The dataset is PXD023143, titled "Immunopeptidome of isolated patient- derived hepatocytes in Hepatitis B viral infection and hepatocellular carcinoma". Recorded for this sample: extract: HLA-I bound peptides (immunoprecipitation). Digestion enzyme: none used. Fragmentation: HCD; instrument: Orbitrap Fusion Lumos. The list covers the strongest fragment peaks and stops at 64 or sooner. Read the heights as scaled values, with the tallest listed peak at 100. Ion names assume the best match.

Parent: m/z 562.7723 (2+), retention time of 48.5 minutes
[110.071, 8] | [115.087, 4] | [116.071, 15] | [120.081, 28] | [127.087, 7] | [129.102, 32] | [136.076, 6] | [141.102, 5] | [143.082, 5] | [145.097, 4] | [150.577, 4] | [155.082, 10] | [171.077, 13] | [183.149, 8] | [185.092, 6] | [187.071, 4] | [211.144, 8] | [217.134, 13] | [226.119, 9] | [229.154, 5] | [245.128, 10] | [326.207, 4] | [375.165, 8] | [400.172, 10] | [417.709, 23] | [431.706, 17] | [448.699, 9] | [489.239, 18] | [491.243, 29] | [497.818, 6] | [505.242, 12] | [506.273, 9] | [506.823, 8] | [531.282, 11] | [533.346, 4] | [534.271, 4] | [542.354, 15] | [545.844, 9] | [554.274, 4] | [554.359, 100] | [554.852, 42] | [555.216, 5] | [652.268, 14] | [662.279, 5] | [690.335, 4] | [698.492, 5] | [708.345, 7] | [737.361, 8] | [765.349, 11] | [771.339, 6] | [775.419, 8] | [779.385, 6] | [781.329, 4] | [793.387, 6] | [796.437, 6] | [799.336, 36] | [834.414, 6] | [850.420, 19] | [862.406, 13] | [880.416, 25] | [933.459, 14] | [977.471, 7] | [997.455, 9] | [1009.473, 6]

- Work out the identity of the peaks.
  116.071 y(1) +P, 229.154 y(2) +L, 326.207 y(3) +P, 793.387 y(7), 880.416 y(8) +S, 977.471 y(9) +P, 489.239 y(9)²⁺, 245.128 b(2) +FP, 662.279 b(6), 799.336 b(7) +H, 400.172 b(7)²⁺, 448.699 b(8)²⁺ +P, 1009.473 b(9) +L, 505.242 b(9)²⁺, 211.144 y(2)-H2O, 862.406 y(8)-H2O, 431.706 y(8)-H2O²⁺, 781.329 b(7)-H2O, 217.134 a(2), 771.339 a(7), 652.268 int. PSSQDH, 110.071 imm(H), 120.081 imm(F)

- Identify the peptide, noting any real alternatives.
  FPSSQDHPLP - 99%

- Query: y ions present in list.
  y1, y2, y3, y7, y8 and y9.

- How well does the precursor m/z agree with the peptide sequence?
  The calculated m/z equals 562.7722; accordingly, the error equals +0.2 ppm.

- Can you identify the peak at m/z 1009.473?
  It is b(9) at m/z 1009.473: the first 9 residues (FPSSQDHPL), charge 1+.

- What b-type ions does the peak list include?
  b2, b6, b7, b8 and b9.